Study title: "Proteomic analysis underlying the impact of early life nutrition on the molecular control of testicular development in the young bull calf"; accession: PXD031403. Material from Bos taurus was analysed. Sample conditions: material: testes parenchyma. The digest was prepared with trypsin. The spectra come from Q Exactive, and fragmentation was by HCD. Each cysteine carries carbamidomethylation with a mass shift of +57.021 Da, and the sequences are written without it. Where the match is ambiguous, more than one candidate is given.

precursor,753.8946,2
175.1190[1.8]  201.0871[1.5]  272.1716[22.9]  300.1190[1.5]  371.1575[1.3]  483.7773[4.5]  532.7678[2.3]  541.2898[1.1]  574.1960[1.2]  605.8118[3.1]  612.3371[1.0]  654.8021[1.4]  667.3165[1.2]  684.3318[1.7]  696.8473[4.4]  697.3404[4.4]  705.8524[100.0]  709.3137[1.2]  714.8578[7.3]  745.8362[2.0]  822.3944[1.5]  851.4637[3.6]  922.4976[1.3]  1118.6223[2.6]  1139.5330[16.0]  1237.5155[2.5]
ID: SETAPVAPAAPAPAEK (confidence 0.90)
Mods: none; Formula: C66H107N17O23; Monoisotopic mass: 1505.7726 Da; Intensity explained: 6%; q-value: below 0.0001; Protein match: Histone H1.3 (H1-3, A7MAZ5)
Peak identities: y9 at 851.4637; y12 at 1118.6223; b3-H2O at 300.1190; b4-H2O at 371.1575; y10 at 922.4976; y6 at 612.3371